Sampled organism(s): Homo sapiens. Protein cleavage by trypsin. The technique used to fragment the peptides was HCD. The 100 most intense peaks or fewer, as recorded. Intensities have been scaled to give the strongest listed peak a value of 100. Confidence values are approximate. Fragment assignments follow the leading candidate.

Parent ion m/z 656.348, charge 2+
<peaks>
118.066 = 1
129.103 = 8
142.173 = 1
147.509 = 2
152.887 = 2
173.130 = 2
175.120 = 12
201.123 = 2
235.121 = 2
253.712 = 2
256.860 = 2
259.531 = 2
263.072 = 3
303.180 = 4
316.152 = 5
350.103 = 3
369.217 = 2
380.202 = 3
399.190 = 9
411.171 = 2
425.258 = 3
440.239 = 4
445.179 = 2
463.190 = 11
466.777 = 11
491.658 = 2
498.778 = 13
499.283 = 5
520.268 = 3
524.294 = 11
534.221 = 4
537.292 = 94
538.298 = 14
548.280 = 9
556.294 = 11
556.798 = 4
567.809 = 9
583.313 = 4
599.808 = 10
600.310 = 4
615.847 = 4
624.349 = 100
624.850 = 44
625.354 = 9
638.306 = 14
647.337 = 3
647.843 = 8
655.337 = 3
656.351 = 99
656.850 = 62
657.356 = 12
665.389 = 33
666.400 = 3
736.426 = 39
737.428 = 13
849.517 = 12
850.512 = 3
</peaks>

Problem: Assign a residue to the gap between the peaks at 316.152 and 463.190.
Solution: That is a gap of 147.038, so it matches methionine (M) with oxidation (residue mass 147.035).

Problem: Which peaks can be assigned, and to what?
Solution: 175.120 y1 +R, 303.180 y2 +Q, 440.239 y3 +H, 537.292 y4 +P, 665.389 y5 +K, 736.426 y6 +A, 849.517 y7 +L, 425.258 y7^2, 498.778 y8^2 +M(ox), 556.294 y9^2 +D, 599.808 y10^2 +S, 201.123 b2 +LS, 316.152 b3 +D, 463.190 b4 +M(ox), 520.268 y4-17, 466.777 y8-64^2, 524.294 y9-64^2, 567.809 y10-64^2, 399.190 b4-64, 445.179 b4-18, 583.313 b6-64, 173.130 a2, 624.349 parent-64^2, 647.843 parent-17^2, 656.351 parent^2, 235.121 int. PH, 263.072 int. DM(ox), 350.103 int. SDM(ox), 499.283 y8^2 isotope, 538.298 y4 isotope, 556.798 y9^2 isotope, 600.310 y10^2 isotope, 624.850 parent-64^2 isotope, 625.354 parent-64^2 2nd isotope, 656.850 parent^2 isotope, 657.356 parent^2 2nd isotope, 737.428 y6 isotope

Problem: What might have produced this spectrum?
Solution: LSDM(ox)LAKPHQR
Probability correct: 99%

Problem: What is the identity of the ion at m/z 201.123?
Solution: m/z 201.123 is assigned as b2, that is, the first 2 residues (LS), charge 1+.

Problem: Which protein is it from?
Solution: Pleckstrin homology domain-containing family G member 5 (PLEKHG5, O94827), residues 477 to 487.